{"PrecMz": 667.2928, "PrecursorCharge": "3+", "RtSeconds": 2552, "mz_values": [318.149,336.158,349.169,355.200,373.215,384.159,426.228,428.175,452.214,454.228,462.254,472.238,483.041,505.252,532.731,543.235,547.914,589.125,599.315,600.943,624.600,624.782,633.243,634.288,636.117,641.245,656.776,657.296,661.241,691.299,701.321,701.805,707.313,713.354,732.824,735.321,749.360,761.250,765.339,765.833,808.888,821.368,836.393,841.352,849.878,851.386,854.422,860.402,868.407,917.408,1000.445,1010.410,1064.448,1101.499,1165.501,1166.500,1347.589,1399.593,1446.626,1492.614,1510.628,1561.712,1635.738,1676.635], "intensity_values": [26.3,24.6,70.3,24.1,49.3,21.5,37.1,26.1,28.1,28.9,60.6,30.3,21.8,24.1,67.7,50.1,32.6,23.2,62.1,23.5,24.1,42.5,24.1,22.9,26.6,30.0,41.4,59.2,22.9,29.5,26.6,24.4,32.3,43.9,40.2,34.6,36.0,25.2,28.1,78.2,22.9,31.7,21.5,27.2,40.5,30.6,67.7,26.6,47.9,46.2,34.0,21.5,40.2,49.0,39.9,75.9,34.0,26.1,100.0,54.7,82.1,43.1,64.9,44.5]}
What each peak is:
349.169  y3
454.228  b5-H2O
462.254  y4
472.238  b5
532.731  y9²⁺
599.315  y5
624.782  y11-CH4SO²⁺
656.776  y11²⁺
691.299  y12-H2O²⁺
713.354  y6
821.368  y14²⁺
841.352  y15-NH3²⁺
849.878  y15²⁺
860.402  y7
917.408  y8
1000.445  y9-CH4SO
1064.448  y9
1101.499  y10-CH4SO
1165.501  y10
1399.593  y12
1510.628  y13-H2O
Assignment: AETGLESFTM(ox)GM(ox)NHLSDK
Assignment confidence: 0.99
Precursor mass error: -4.9 ppm | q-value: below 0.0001 | Neutral mass: 1998.857 Da | Residues the ladder does not order: A1-T3, S16-K18

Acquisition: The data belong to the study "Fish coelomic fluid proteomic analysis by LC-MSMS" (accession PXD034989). Proteolytic enzyme: trypsin. Run on timsTOF Pro.